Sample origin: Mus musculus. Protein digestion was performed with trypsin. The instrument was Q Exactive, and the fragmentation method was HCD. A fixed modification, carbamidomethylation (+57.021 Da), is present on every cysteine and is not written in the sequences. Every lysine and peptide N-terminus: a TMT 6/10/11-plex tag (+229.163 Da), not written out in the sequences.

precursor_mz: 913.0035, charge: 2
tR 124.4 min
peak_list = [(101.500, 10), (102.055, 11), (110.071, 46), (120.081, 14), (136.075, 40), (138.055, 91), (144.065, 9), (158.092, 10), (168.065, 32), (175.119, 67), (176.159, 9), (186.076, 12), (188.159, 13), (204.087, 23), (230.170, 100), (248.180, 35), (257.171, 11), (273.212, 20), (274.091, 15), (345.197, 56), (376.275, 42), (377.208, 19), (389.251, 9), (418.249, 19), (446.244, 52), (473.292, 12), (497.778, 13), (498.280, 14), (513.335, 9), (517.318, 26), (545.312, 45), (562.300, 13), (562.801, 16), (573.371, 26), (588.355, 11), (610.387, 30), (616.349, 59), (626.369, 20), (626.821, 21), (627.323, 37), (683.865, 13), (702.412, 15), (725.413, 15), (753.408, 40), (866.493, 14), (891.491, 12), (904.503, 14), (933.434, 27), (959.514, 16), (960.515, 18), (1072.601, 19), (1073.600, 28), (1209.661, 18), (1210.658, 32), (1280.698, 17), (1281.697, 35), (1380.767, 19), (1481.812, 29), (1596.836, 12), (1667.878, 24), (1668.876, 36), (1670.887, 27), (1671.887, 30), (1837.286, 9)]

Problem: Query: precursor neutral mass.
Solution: The neutral mass is 1823.992 Da, from (m/z − 1.00728) × 2.

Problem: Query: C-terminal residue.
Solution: It is arginine (R).

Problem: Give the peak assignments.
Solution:
175.119 y(1) +R
389.251 y(3) +TL
573.371 y(5) +LA
702.412 y(6) +E
959.514 y(8) +QE
1072.601 y(9) +I
1209.661 y(10) +H
1280.698 y(11) +A
345.197 b(1) +D
446.244 b(2) +T
545.312 b(3) +V
616.349 b(4) +A
753.408 b(5) +H
866.493 b(6) +I
497.778 b(7)^2 +Q
562.300 b(8)^2 +E
626.821 b(9)^2 +E
158.092 y(1)-NH3
418.249 a(2)
517.318 a(3)
588.355 a(4)
725.413 a(5)
102.055 imm. E
110.071 imm. H
230.170 tag ion
498.280 b(7)^2 iso1
562.801 b(8)^2 iso1
960.515 y(8) iso1

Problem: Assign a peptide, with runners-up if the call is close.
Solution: DTVAHIQEELATLR (prob. 99%)